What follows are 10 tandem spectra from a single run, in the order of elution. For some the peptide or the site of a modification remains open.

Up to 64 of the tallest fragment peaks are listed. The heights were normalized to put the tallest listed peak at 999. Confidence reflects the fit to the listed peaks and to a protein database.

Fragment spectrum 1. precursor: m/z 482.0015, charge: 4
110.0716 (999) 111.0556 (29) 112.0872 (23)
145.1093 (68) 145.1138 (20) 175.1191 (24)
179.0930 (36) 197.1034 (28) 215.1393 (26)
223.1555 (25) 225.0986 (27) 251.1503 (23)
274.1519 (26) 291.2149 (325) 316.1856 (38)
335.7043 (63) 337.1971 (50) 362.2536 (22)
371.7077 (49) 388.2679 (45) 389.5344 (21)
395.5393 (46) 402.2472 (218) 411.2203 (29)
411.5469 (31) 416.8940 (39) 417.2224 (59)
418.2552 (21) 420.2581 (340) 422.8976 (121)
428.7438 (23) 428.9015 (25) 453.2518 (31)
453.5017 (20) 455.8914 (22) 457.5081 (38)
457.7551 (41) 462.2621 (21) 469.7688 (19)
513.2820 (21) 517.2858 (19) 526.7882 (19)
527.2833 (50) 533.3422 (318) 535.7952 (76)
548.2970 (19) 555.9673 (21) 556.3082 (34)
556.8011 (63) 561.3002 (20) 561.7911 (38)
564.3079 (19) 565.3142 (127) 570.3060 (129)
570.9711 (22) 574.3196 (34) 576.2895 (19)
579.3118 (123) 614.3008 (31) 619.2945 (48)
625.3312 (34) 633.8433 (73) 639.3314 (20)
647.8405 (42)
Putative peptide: [iTRAQ4plex]-ESRRS[Phospho]LTNSHLEK[iTRAQ4plex] - highly likely, 90%; alternatively [iTRAQ4plex]-ESRRSLT[Phospho]NSHLEK[iTRAQ4plex] - less likely, 5%
Positional isomers that this scan does not fully resolve.
Monoisotopic mass: 1923.9771 Da; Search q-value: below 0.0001; Source protein: Sodium-coupled neutral amino acid symporter 1 (Slc38a1, Q8K2P7); Order not fixed by the main ion series: S2-R3, S5-S9
Fragment annotation (top candidate):
110.0716	imm(H)
112.0872	imm(R-NH3)
145.1093	tag ion
197.1034	int. SH-CO
215.1393	int. LT
223.1555	int. HL-CO
225.0986	int. SH
251.1503	int. HL
274.1519	b1
291.2149	y1
335.7043	y4(2+)
337.1971	b4(2+)
371.7077	b5-H3PO4(2+)
402.2472	y2-H2O
420.2581	y2
457.5081	parent-H3PO4(4+)
457.7551	parent-H3PO4(4+)+i
517.2858	b3
533.3422	y3
535.7952	b8-H3PO4(2+)
579.3118	b9-H3PO4(2+)
619.2945	b9-H2O(2+)
647.8405	b10-H3PO4(2+)

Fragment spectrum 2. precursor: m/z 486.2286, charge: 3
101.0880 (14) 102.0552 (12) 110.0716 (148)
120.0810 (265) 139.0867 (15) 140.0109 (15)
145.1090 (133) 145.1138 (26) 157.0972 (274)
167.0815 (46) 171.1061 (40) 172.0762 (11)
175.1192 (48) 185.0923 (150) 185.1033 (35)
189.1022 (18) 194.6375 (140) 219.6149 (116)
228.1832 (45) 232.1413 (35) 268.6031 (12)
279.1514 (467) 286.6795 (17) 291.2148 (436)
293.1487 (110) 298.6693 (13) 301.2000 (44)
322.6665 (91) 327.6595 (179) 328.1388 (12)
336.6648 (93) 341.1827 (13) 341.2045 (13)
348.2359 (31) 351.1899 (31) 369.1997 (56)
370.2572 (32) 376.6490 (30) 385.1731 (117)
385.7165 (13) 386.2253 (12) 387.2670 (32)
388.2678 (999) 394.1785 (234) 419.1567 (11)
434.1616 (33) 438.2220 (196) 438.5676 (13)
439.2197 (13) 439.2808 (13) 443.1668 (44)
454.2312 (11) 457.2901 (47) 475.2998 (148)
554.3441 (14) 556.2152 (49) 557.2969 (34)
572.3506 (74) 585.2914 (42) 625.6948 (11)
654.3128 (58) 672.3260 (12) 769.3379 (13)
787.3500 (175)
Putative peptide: [iTRAQ4plex]-SHS[Phospho]FSDPSPK[iTRAQ4plex] - almost certain, 99%
Monoisotopic mass: 1455.6639 Da; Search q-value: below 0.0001; Order not fixed by the main ion series: F4-D6
Fragment annotation:
110.0716	imm(H)
120.0810	imm(F)
145.1090	tag ion
157.0972	int. PS-CO
167.0815	int. PS-H2O
185.0923	int. PS
185.1033	b2(2+)
194.6375	y2(2+)
219.6149	b3-H3PO4(2+)
232.1413	b1
268.6031	b3(2+)
286.6795	y4(2+)
291.2148	y1
293.1487	b4-H3PO4(2+)
336.6648	b5-H3PO4(2+)
341.2045	a2
351.1899	b2-H2O
369.1997	b2
370.2572	y2-H2O
376.6490	b5-H2O(2+)
388.2678	y2
394.1785	b6-H3PO4(2+)
434.1616	b6-H2O(2+)
438.2220	b3-H3PO4
443.1668	b6(2+)
457.2901	y3-H2O
475.2998	y3
554.3441	y4-H2O
572.3506	y4
585.2914	b4-H3PO4
672.3260	b5-H3PO4
787.3500	b6-H3PO4

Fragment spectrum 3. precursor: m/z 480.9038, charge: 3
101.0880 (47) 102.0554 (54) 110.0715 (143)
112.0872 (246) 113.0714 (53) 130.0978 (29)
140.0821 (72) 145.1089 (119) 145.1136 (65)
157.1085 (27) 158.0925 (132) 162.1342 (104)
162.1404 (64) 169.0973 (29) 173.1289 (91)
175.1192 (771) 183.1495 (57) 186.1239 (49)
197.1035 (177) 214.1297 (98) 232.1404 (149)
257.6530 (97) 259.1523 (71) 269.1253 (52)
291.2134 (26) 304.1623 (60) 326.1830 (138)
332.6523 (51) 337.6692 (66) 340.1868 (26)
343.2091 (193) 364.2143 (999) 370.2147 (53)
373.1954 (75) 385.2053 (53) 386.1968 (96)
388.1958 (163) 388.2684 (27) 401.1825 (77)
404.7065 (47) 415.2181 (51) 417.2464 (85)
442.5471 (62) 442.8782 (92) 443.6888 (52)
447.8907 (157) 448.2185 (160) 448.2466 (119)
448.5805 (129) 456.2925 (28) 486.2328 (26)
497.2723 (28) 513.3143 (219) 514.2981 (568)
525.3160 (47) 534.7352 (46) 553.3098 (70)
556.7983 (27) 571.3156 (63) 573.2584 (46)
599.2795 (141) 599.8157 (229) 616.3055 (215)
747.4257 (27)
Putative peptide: [iTRAQ4plex]-SIS[Phospho]SDGRPLER - about even, 45%; alternatively [iTRAQ4plex]-SISS[Phospho]DGRPLER - about even, 40%; alternatively [iTRAQ4plex]-S[Phospho]ISSDGRPLER - less likely, 15%
Positional isomers that this scan does not fully resolve.
Source protein: Signal-induced proliferation-associated 1-like protein 1 (Sipa1l1, Q8C0T5)
Fragment annotation (top candidate):
102.0554	imm(E)
112.0872	imm(R-NH3)
145.1089	tag ion
157.1085	y1-H2O
158.0925	y1-NH3
175.1192	y1
214.1297	int. GR
232.1404	b1
257.6530	y4(2+)
304.1623	y2
340.1868	int. PLE
364.2143	y6(2+)
415.2181	b7-H3PO4(2+)
417.2464	y3
448.2466	parent-H3PO4(3+)
448.5805	parent-H3PO4(3+)+i
497.2723	y4-NH3
514.2981	y4
616.3055	b5-H3PO4

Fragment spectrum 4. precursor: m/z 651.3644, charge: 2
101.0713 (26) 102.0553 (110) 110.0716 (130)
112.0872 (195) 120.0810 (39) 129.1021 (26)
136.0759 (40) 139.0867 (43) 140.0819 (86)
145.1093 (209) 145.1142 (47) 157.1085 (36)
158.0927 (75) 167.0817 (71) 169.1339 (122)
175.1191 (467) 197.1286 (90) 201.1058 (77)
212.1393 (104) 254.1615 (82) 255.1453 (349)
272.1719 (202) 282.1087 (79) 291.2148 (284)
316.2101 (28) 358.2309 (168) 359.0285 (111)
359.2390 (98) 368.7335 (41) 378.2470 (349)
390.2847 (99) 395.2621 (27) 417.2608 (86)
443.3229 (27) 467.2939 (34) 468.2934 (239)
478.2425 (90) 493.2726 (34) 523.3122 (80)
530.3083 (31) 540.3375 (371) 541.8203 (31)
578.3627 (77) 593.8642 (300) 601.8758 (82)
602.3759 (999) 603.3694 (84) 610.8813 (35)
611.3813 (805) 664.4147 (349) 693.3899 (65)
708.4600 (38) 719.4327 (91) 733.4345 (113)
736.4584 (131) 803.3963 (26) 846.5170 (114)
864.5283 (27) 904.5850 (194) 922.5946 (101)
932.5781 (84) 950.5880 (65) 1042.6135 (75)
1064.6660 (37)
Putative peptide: [iTRAQ4plex]-GRLS[Phospho]PVPVPR - almost certain, 99%
Monoisotopic mass: 1300.7139 Da; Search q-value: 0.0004; Source protein: RNA-binding protein Raly (Raly, Q64012); Order not fixed by the main ion series: G1-R2, L3-S4, P5-V6, P7-V8
Fragment annotation:
112.0872	imm(R-NH3)
145.1093	tag ion
157.1085	y1-H2O
158.0927	y1-NH3
169.1339	int. PV-CO
175.1191	y1
197.1286	int. PV
254.1615	y2-H2O
255.1453	y2-NH3
272.1719	y2
358.2309	b2
368.7335	b6-H3PO4(2+)
417.2608	b7-H3PO4(2+)
443.3229	a3
468.2934	y4
540.3375	b4-H3PO4
602.3759	parent-H3PO4(2+)
664.4147	y6
733.4345	y7-H3PO4
736.4584	b6-H3PO4
846.5170	y8-H3PO4
932.5781	b8-H3PO4

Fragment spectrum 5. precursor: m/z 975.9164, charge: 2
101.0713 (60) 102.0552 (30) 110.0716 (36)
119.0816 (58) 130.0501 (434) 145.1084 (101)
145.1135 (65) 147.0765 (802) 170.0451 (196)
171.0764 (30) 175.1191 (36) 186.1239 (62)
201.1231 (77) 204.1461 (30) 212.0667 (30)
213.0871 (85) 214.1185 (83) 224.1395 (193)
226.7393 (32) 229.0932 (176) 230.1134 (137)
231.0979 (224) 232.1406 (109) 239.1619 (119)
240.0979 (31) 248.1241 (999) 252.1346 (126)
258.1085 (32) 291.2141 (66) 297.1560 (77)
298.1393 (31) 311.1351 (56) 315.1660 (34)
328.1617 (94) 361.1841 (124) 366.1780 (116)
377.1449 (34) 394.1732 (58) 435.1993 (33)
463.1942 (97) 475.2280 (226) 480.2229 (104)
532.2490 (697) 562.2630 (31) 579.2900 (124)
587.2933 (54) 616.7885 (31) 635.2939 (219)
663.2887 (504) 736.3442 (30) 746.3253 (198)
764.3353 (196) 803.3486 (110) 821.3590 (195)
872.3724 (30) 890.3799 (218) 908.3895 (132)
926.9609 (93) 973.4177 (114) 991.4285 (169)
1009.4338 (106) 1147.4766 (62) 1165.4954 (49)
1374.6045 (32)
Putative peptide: [iTRAQ4plex]-SENGMTGSTSS[Phospho]LNNVTQ - more likely than not, 65%; alternatively [iTRAQ4plex]-SENGMTGSTS[Phospho]SLNNVTQ - less likely, 30%
Positional isomers that this scan does not fully resolve.
Source protein: FSD1-like protein (Fsd1l, Q8BYN5)
Fragment annotation (top candidate):
101.0713	imm(Q)
102.0552	imm(E)
130.0501	y1-NH3
145.1084	tag ion
147.0765	y1
186.1239	int. NV-CO
201.1231	int. VT
204.1461	a1
214.1185	int. NV
229.0932	int. NN
230.1134	y2-H2O
231.0979	y2-NH3
232.1406	b1
248.1241	y2
297.1560	int. NVT-H2O
315.1660	int. NVT
328.1617	int. NNV
361.1841	b2
475.2280	b3
532.2490	b4
635.2939	a5
663.2887	b5
736.3442	a6
746.3253	b6-H2O
764.3353	b6
803.3486	b7-H2O
821.3590	b7
890.3799	b8-H2O
908.3895	b8
991.4285	b9-H2O
1009.4338	b9
1165.4954	b11-H3PO4

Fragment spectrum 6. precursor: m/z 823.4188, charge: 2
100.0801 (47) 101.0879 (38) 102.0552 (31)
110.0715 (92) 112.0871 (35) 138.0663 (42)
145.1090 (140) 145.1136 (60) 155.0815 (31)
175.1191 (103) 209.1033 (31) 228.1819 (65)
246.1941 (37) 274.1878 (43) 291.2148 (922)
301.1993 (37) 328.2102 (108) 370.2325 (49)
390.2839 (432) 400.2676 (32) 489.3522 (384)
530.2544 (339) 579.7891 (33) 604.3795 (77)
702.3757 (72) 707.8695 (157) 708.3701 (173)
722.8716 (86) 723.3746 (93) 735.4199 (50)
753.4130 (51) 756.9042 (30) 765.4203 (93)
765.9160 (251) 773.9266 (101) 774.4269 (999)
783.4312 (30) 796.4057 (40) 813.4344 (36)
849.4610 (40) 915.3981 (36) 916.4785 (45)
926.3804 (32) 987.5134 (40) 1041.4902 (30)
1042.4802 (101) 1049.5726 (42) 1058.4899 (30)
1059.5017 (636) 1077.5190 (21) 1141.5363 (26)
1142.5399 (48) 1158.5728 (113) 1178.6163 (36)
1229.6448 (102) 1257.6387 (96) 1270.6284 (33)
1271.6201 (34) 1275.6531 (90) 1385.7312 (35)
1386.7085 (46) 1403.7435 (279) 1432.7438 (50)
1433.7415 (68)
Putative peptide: [iTRAQ4plex]-S[Phospho]RESLNMDVVK[iTRAQ4plex] - almost certain, 98%
Monoisotopic mass: 1644.8150 Da; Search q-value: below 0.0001; Source protein: Kinesin light chain 1 (Klc1, O88447); Order not fixed by the main ion series: S1-R2, S4-L5
Fragment annotation:
102.0552	imm(E)
112.0871	imm(R-NH3)
145.1090	tag ion
274.1878	y1-NH3
291.2148	y1
370.2325	b2-H3PO4
390.2839	y2
489.3522	y3
530.2544	b8-H3PO4(2+)
579.7891	b9-H3PO4(2+)
604.3795	y4
735.4199	y5
774.4269	parent-H3PO4(2+)
813.4344	b6-H3PO4
849.4610	y6
1049.5726	y8
1059.5017	b8-H3PO4
1158.5728	b9-H3PO4
1178.6163	y9
1257.6387	b10-H3PO4

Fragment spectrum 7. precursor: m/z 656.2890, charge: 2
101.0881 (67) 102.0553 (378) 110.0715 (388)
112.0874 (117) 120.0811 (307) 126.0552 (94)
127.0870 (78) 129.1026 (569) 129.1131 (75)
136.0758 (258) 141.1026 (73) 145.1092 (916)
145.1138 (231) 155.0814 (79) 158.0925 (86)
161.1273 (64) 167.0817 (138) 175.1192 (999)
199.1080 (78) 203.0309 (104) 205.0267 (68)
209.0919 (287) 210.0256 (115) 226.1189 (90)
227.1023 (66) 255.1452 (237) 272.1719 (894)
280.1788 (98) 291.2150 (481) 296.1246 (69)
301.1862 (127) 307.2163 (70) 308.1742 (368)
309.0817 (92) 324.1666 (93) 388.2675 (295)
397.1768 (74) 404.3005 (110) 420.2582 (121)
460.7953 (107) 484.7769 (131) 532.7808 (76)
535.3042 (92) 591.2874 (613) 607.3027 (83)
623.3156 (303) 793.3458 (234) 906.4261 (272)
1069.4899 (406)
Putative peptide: [iTRAQ4plex]-YLSDSYS[Phospho]PR - highly likely, 85%; alternatively [iTRAQ4plex]-YLSDS[Phospho]YSPR - less likely, 10%
Positional isomers that this scan does not fully resolve.
Monoisotopic mass: 1310.5666 Da; Source protein: Conserved oligomeric Golgi complex subunit 7 (Cog7, Q3UM29); Order not fixed by the main ion series: L2-D4, S5-S7
Fragment annotation (top candidate):
112.0874	imm(R-NH3)
129.1131	imm(R)
136.0758	imm(Y)
145.1092	tag ion
158.0925	y1-NH3
175.1192	y1
255.1452	y2-NH3
272.1719	y2
280.1788	a1
308.1742	b1
397.1768	y7-H3PO4(2+)
591.2874	y5-H3PO4
607.3027	parent-H3PO4(2+)
623.3156	b4
793.3458	y7-H3PO4
906.4261	y8-H3PO4

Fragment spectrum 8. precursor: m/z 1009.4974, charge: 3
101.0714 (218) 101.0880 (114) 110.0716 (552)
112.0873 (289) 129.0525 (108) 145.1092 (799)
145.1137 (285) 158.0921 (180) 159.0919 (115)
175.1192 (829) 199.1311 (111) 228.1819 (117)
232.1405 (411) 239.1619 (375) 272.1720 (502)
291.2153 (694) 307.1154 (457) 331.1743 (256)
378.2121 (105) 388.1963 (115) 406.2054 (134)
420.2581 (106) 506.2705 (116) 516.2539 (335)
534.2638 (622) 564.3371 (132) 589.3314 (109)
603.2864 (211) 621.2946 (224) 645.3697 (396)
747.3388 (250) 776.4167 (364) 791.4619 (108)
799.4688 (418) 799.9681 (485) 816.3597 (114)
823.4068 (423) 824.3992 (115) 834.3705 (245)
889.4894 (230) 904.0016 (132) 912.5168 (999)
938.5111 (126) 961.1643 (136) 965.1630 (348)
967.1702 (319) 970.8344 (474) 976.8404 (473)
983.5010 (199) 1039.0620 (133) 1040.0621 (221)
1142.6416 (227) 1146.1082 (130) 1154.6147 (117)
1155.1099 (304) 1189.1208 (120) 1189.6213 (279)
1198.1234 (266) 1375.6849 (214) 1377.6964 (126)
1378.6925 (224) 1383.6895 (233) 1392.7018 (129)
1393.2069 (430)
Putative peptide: [iTRAQ4plex]-SSSQSGSSPSS[Phospho]PESVLRPRPFPQEK[iTRAQ4plex] - more likely than not, 70%; alternatively [iTRAQ4plex]-SSSQSGS[Phospho]SPSSPESVLRPRPFPQEK[iTRAQ4plex] - less likely, 15%; alternatively [iTRAQ4plex]-SSSQSGSS[Phospho]PSSPESVLRPRPFPQEK[iTRAQ4plex] - less likely, 10%; alternatively [iTRAQ4plex]-SSSQSGSSPS[Phospho]SPESVLRPRPFPQEK[iTRAQ4plex] - less likely, 5%
Positional isomers that this scan does not fully resolve.
Fragment annotation (top candidate):
101.0714	imm(Q)
112.0873	imm(R-NH3)
145.1092	tag ion
232.1405	b1
291.2153	y1
378.2121	a3
388.1963	b3-H2O
406.2054	b3
420.2581	y2
506.2705	a4
516.2539	b4-H2O
534.2638	b4
603.2864	b5-H2O
621.2946	b5
645.3697	y4
747.3388	b7-H2O
799.4688	y12(2+)
799.9681	y12(2+)+i
834.3705	b8-H2O
889.4894	y6
904.0016	y14-NH3(2+)
912.5168	y14(2+)
976.8404	parent-H3PO4(3+)
1039.0620	y17-H3PO4(2+)
1142.6416	y8
1154.6147	y20-H3PO4(2+)
1155.1099	y20-H3PO4(2+)+i
1198.1234	y21-H3PO4(2+)

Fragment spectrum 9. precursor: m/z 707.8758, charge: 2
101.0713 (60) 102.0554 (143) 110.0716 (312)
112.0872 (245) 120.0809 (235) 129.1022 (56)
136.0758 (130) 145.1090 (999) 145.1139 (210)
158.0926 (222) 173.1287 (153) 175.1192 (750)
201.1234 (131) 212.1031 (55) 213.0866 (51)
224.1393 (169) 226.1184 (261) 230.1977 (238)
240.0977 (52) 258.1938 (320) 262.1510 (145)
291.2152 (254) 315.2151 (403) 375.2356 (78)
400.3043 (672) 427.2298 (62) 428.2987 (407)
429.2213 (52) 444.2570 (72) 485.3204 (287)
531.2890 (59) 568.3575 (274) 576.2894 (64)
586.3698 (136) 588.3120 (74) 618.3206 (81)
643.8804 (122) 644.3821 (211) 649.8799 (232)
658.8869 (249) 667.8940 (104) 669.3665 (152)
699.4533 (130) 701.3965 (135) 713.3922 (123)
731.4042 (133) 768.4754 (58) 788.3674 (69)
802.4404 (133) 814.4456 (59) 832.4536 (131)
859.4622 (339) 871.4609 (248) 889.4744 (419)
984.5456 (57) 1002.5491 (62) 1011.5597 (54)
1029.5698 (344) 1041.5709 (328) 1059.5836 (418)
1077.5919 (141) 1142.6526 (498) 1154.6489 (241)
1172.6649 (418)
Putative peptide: [iTRAQ4plex]-LGLGTLSSS[Phospho]LSR - highly likely, 85%; alternatively [iTRAQ4plex]-LGLGTLSS[Phospho]SLSR - less likely, 5%
Positional isomers that this scan does not fully resolve.
Monoisotopic mass: 1413.7350 Da; Source protein: Myotubularin-related protein 5 (Sbf1, Q6ZPE2); Order not fixed by the main ion series: S7-S9
Fragment annotation (top candidate):
112.0872	imm(R-NH3)
145.1090	tag ion
158.0926	y1-NH3
173.1287	int. LS-CO
175.1192	y1
201.1234	int. LS
230.1977	a1
258.1938	b1
262.1510	y2
315.2151	b2
375.2356	y3
400.3043	a3
428.2987	b3
444.2570	y4-H3PO4
485.3204	b4
531.2890	y5-H3PO4
568.3575	b5-H2O
586.3698	b5
618.3206	y6-H3PO4
658.8869	parent-H3PO4(2+)
699.4533	b6
731.4042	y7-H3PO4
768.4754	b7-H2O
832.4536	y8-H3PO4
889.4744	y9-H3PO4
1059.5836	y11-H3PO4
1142.6526	b11-H3PO4

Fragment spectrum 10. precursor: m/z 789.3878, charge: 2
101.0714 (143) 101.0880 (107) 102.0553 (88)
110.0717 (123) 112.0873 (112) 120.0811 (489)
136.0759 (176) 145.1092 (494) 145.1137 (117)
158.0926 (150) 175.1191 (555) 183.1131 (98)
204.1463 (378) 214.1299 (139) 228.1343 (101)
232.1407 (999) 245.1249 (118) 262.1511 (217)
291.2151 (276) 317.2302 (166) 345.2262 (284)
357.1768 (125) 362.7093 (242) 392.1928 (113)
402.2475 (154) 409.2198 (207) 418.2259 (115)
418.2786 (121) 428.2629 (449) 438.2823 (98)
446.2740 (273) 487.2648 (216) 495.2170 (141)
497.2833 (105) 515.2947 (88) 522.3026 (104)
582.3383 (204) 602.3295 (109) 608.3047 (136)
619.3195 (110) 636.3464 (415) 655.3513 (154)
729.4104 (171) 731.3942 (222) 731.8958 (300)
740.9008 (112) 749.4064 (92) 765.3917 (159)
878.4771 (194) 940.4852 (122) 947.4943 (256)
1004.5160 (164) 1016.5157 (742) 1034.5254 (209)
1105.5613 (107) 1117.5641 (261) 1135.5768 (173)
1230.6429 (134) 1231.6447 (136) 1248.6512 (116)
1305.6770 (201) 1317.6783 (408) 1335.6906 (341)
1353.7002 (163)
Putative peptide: [iTRAQ4plex]-SLTSS[Phospho]LENIFSR - highly likely, 90%; alternatively [iTRAQ4plex]-SLTS[Phospho]SLENIFSR - less likely, 10%
Positional isomers that this scan does not fully resolve.
Monoisotopic mass: 1576.7620 Da; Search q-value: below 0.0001; Source protein: TBC1 domain family member 4 (Tbc1d4, Q8BYJ6); Order not fixed by the main ion series: S4-S5
Fragment annotation (top candidate):
102.0553	imm(E)
112.0873	imm(R-NH3)
120.0811	imm(F)
145.1092	tag ion
158.0926	y1-NH3
175.1191	y1
204.1463	a1
228.1343	int. NI
232.1407	b1
245.1249	y2-NH3
262.1511	y2
317.2302	a2
345.2262	b2
357.1768	int. LEN
392.1928	y3-NH3
409.2198	y3
418.2786	a3
428.2629	b3-H2O
446.2740	b3
515.2947	b4-H2O
522.3026	y4
602.3295	b5-H3PO4
619.3195	y5-NH3
636.3464	y5
765.3917	y6
878.4771	y7
947.4943	y8-H3PO4
1034.5254	y9-H3PO4
1135.5768	y10-H3PO4
1248.6512	y11-H3PO4
1305.6770	b11-H3PO4

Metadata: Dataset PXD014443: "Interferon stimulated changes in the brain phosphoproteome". The sample under study is from Mus musculus. The study asks how type I interferon (IFN-α) changes protein phosphorylation in the brain. Primary mouse microglia and astrocytes were treated with IFN-α for 0, 5, 15 and 30 min, and cerebella of transgenic GIFN39 mice with brain-targeted IFN-α production were compared with wild-type mice. Conditions were multiplexed with isobaric labels, and peptides were split into phospho-enriched and non-phosphorylated populations with HILIC fractionation. Experimental condition: material: primary astrocytes; extract: singly phosphorylated peptides; fraction: 2. Digested with trypsin. The mass spectrometer was Q Exactive.